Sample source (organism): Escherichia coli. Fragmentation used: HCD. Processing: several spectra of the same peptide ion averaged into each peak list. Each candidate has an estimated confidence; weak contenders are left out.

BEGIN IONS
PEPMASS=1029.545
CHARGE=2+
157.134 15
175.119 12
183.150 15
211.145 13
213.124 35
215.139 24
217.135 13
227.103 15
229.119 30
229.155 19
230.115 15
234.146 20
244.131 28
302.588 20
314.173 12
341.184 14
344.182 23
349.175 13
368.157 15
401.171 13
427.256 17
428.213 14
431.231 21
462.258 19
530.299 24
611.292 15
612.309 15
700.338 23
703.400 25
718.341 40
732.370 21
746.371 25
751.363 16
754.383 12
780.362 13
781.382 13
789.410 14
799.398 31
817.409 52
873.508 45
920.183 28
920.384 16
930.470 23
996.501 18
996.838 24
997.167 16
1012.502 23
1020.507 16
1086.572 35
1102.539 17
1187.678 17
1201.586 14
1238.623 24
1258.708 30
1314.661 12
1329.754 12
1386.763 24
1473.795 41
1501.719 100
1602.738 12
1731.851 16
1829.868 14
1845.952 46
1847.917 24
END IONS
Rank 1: ALQNSASGAATNVGIQILDSK - 99%
Modified residues: none
Elemental formula: C86H148N26O32
Matched intensity: 20%
Bonds covered: 10 of 20
Order not shown by the fragments: A1-A6, T11-V13, G14-I15, Q16-I17, S20-K21
Labelled peaks:
- 234.146: y_2
- 349.175: y_3
- 462.258: y_4
- 703.400: y_6
- 873.508: y_8
- 1187.678: y_11
- 1258.708: y_12
- 1329.754: y_13
- 1386.763: y_14
- 1473.795: y_15
- 157.134: a_2
- 244.131: internal AAT